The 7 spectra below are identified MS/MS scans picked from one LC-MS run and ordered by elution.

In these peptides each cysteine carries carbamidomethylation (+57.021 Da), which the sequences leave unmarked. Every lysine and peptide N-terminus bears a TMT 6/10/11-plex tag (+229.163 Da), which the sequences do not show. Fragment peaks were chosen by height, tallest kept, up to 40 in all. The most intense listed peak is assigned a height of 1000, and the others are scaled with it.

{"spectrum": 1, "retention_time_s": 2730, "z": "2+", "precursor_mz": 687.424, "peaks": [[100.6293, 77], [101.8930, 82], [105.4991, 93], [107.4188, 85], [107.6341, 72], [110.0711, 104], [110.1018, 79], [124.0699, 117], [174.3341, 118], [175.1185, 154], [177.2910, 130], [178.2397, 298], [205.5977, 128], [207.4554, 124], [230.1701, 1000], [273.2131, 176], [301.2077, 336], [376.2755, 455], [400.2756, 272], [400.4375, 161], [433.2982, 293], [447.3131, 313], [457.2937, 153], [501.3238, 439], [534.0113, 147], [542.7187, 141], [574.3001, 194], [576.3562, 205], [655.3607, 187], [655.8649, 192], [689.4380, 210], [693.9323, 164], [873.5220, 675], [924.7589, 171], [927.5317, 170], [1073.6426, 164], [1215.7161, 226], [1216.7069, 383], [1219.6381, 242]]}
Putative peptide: AVTPSIEAK
Assignment confidence: 99%
Cleavages seen: 7 of 8 | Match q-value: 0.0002 | Source protein: Sm domain-containing protein (ATXN2, A0ABI8ABW1) | Stretches of unproven order: P4-S5
Fragment ions: 230.1701 -> tag ion, 873.5220 -> y6, 376.2755 -> y1, 501.3238 -> b3, 301.2077 -> b1, 447.3131 -> y2, 400.2756 -> b2, 689.4380 -> y4, 576.3562 -> y3, 273.2131 -> a1, 927.5317 -> b7, 1073.6426 -> y8

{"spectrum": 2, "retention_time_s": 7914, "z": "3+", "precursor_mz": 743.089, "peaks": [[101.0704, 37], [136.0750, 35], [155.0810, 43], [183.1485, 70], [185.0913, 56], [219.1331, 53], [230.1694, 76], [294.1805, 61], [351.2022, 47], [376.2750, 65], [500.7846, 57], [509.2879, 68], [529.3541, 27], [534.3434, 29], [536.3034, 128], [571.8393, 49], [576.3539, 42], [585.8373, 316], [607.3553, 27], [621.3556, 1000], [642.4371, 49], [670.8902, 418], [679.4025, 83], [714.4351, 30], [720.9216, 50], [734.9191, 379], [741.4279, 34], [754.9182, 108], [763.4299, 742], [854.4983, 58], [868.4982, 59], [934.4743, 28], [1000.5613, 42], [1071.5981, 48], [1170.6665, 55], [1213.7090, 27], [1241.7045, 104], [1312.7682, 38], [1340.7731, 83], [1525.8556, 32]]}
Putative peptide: GSRVEIEAVAVQGPLTTASL
Assignment confidence: 90%
Cleavages seen: 9 of 19 | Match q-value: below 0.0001 | Source protein: 2-iminobutanoate/2-iminopropanoate deaminase (A0ABI7YKF6) | Stretches of unproven order: G1-E7, P14-L15, T16-A18, S19-L20
Fragment ions: 621.3556 -> b10^2+, 763.4299 -> b13^2+, 670.8902 -> b11^2+, 734.9191 -> b12^2+, 585.8373 -> b9^2+, 536.3034 -> b8^2+, 754.9182 -> b13-NH3^2+, 1241.7045 -> b10, 1340.7731 -> b11, 230.1694 -> tag ion, 868.4982 -> b15^2+, 854.4983 -> b6-NH3, 500.7846 -> b7^2+, 1170.6665 -> b9, 219.1331 -> y2, 1071.5981 -> b8, 155.0810 -> int. GP, 1000.5613 -> b7, 101.0704 -> Imm-Q, 1525.8556 -> b13, 1213.7090 -> a10

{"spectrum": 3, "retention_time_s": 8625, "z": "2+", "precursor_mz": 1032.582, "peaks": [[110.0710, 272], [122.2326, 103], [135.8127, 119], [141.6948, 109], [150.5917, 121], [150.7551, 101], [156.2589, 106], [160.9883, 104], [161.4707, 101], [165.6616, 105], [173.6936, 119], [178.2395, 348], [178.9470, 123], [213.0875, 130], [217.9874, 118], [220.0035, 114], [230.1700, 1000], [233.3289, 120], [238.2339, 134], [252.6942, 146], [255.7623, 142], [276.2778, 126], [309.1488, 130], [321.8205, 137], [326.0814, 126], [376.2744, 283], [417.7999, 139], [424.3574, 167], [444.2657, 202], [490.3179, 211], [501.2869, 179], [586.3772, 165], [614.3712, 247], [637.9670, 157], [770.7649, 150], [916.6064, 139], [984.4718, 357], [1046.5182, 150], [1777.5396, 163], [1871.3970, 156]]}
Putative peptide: VDGLLTCCSILINK
Assignment confidence: 90%
Cleavages seen: 6 of 13 | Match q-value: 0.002 | Source protein: Dimethylargininase (DDAH1, A0ABI7YPM5) | Stretches of unproven order: V1-D2, L5-C8, S9-I12
Fragment ions: 230.1700 -> tag ion, 376.2744 -> y1, 614.3712 -> b4, 490.3179 -> y2, 444.2657 -> b2, 501.2869 -> b3, 586.3772 -> y3-NH3, 916.6064 -> y6

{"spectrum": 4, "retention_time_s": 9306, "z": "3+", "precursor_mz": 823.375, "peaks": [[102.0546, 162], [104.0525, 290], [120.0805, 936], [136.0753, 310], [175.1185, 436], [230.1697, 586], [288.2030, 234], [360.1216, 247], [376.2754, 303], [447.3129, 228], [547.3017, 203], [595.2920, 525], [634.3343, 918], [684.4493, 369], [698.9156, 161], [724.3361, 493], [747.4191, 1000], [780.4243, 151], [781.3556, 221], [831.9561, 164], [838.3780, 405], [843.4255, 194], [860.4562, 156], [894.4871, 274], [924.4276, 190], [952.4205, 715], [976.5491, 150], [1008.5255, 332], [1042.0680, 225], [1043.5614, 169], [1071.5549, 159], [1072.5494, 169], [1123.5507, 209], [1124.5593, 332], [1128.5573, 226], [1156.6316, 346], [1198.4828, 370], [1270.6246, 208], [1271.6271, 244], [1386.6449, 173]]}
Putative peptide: YSDEGGNMDFDNFISCLVR
Assignment confidence: 99%
Cleavages seen: 13 of 18 | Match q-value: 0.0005 | Source protein: EF-hand domain-containing protein (PCYOX1, A0ABI7ZTT2) | Stretches of unproven order: Y1-D3, M8-D9, C16-V18
Fragment ions: 747.4191 -> y6, 120.0805 -> Imm-F, 634.3343 -> y5, 952.4205 -> b7, 230.1697 -> tag ion, 595.2920 -> b3, 724.3361 -> b4, 175.1185 -> y1, 838.3780 -> b6, 1198.4828 -> b9, 1008.5255 -> y8, 136.0753 -> Imm-Y, 104.0525 -> Imm-M, 894.4871 -> y7, 1271.6271 -> y10 isotope, 781.3556 -> b5, 1123.5507 -> y9, 1270.6246 -> y10, 547.3017 -> y4, 924.4276 -> a7, 102.0546 -> Imm-E

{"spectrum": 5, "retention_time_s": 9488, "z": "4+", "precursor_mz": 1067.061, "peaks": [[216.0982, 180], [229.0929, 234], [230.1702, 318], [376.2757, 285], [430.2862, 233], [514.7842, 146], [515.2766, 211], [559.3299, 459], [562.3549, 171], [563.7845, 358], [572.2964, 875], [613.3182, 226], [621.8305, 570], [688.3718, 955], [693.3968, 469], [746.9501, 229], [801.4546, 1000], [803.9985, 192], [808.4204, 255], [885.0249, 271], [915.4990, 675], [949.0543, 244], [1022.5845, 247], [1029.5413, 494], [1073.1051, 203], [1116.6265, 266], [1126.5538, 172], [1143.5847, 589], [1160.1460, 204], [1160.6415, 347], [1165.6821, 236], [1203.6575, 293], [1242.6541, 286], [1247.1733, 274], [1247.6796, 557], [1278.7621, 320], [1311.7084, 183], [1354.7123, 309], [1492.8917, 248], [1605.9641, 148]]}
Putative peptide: SIEELNNNVESVSQSSSSTFQYITLLKDMWK
Assignment confidence: 99%
Cleavages seen: 25 of 30 | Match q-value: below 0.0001 | Source protein: Fibrinogen beta chain (FGB, A0ABI7Z0Z5) | Stretches of unproven order: S1-I2, E10-V12, S13-Q14, T24-L25
Fragment ions: 801.4546 -> b5, 688.3718 -> b4, 915.4990 -> b6, 1143.5847 -> b8, 1247.6796 -> y17^2+ isotope, 1029.5413 -> b7, 693.3968 -> y3, 559.3299 -> b3, 1160.6415 -> y15^2+ isotope, 1278.7621 -> y6, 230.1702 -> tag ion, 1354.7123 -> y19^2+, 1203.6575 -> y16^2+, 1242.6541 -> b9, 376.2757 -> y1, 1247.1733 -> y17^2+, 885.0249 -> y10^2+, 1116.6265 -> y14^2+, 808.4204 -> y4, 1492.8917 -> y8, 1022.5845 -> y12^2+, 949.0543 -> y11^2+, 1165.6821 -> y5, 229.0929 -> int. NN, 430.2862 -> b2, 746.9501 -> y8^2+, 1160.1460 -> y15^2+, 1073.1051 -> y13^2+, 216.0982 -> int. SQ, 1126.5538 -> b8-NH3, 562.3549 -> y2, 1605.9641 -> y9

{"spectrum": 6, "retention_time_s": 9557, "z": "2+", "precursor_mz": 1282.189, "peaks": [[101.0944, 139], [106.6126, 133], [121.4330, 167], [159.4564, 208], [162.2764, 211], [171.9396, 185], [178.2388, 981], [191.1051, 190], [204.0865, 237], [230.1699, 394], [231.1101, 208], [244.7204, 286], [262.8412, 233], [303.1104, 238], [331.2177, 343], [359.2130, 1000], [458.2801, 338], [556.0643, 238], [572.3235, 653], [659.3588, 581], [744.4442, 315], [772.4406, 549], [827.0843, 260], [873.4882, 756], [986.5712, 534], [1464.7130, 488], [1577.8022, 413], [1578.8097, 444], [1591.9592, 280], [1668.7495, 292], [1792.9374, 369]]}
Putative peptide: EVNSITIIGGGFLGSELACALGR
Assignment confidence: 90%
Cleavages seen: 8 of 22 | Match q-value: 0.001 | Source protein: Apoptosis inducing factor mitochondria associated 1 (AIFM1, A0ABI7W2A8) | Stretches of unproven order: G9-R23
Fragment ions: 359.2130 -> b1, 873.4882 -> b6, 572.3235 -> b3, 659.3588 -> b4, 772.4406 -> b5, 986.5712 -> b7, 1464.7130 -> y15, 1578.8097 -> y16 isotope, 1577.8022 -> y16, 230.1699 -> tag ion, 331.2177 -> a1, 458.2801 -> b2, 744.4442 -> a5, 303.1104 -> int. ACA

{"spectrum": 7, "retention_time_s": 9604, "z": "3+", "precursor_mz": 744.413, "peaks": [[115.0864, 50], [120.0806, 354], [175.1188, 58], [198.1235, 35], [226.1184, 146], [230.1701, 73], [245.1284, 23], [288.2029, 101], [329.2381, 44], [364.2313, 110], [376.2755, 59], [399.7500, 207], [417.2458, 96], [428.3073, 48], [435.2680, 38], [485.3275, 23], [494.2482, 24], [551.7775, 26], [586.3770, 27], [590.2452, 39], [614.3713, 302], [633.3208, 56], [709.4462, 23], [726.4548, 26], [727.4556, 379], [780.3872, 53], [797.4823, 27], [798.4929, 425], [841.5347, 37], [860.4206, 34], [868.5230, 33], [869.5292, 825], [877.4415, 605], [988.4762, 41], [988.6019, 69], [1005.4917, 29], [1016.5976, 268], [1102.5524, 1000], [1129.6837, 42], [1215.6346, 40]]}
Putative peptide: VVGELAAFLPQPFTDEIR
Assignment confidence: 99%
Cleavages seen: 16 of 17 | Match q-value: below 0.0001 | Source protein: N-acylethanolamine-hydrolyzing acid amidase (NAAA, A0ABI7X3X2) | Stretches of unproven order: T14-D15
Fragment ions: 1102.5524 -> y9, 869.5292 -> b7, 877.4415 -> y7, 798.4929 -> b6, 727.4556 -> b5, 120.0806 -> Imm-F, 614.3713 -> b4, 1016.5976 -> b8, 226.1184 -> int. PQ, 288.2029 -> y2, 417.2458 -> y3, 230.1701 -> tag ion, 988.6019 -> a8, 175.1188 -> y1, 633.3208 -> y5, 780.3872 -> y6, 428.3073 -> b2, 329.2381 -> b1, 1129.6837 -> b9, 988.4762 -> y8-NH3, 1215.6346 -> y10, 590.2452 -> int. PFTDE, 841.5347 -> a7, 198.1235 -> int. PQ-CO, 860.4206 -> y7-NH3, 1005.4917 -> y8, 586.3770 -> a4, 551.7775 -> y9^2+, 494.2482 -> y8-H2O^2+, 245.1284 -> int. PF, 709.4462 -> b5-H2O, 485.3275 -> b3

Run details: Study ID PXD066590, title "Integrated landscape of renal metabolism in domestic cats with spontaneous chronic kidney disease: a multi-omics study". The origin of the sample is Felis catus. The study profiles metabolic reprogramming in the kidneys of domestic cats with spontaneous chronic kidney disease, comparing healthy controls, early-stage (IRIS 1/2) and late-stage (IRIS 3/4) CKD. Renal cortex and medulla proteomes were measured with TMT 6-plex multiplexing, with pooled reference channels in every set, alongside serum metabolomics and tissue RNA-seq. Experimental condition: material: kidney medulla. Proteolysis: trypsin. Acquired on Orbitrap Fusion Lumos.